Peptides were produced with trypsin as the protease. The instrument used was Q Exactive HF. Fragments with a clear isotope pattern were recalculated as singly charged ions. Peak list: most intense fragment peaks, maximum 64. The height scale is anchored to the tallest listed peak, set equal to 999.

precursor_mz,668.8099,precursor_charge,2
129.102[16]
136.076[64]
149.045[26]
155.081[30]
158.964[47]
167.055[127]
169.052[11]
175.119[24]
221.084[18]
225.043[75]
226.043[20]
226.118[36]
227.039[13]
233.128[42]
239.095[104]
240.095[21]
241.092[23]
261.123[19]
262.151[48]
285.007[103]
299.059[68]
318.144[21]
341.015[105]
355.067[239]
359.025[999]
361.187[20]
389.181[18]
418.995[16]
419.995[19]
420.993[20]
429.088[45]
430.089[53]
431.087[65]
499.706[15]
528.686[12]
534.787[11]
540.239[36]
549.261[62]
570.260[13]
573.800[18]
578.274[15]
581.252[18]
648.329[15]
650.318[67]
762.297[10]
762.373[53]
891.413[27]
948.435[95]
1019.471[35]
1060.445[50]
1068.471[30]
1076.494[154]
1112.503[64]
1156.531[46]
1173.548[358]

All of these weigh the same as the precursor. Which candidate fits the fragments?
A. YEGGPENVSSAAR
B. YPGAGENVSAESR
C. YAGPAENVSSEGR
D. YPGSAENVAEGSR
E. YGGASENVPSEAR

B; YPGAGENVSAESR.

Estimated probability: 0.99
Fragment annotation:
136.08	Y immonium
175.12	y1
226.12	internal-PGA
233.13	a2
261.12	b2
262.15	y2
318.14	b3
361.19	a4
389.18	b4
549.26	y5
578.27	y12-H2O^2
648.33	y6
762.37	y7
891.41	y8
948.44	y9
1019.47	y10
1076.49	y11
1173.55	y12